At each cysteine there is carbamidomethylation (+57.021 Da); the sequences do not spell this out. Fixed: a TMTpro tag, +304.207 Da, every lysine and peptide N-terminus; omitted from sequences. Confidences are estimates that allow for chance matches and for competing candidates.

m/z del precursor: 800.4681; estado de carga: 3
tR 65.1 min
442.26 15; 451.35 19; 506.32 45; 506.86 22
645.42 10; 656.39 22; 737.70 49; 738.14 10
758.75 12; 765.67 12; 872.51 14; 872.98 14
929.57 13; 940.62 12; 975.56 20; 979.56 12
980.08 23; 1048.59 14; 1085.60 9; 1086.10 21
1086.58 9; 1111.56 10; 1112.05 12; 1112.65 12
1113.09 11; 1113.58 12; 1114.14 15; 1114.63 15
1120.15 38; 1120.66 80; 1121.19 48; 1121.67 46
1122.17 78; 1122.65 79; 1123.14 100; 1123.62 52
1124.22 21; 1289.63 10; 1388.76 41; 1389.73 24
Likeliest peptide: HTIFGEVANDAGKK, 90%
Modifications: only the fixed ones; Calculated monoisotopic mass: 2398.3790 Da; Precursor error: +1.4 ppm; From protein: Peptidyl-prolyl cis-trans isomerase (KY5_4089, A0A291QC88); Protein positions: 131-144; Protein's organism: Streptomyces formicae
Annotated peaks: 451.35 is y1+ +K, 940.62 is y3+ +GK, 506.32 is y4++ +A, 872.98 is y11++, 979.56 is y13++ +TI, 442.26 is b1+ +H, 1388.76 is b10+, 758.75 is b12++ +AG, 656.39 is b3+ or y7++, 1389.73 is b10+ M+1

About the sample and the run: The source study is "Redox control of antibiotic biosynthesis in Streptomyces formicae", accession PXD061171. The sample was obtained from Streptomyces formicae. Recorded for this sample: material: whole-cell biomass; medium: SFM agar; time: 5 days growth. Peptides were generated by digestion with trypsin. Which instrument and fragmentation? Orbitrap Eclipse and CID. The fragment scans are low resolution (about ±0.5 m/z).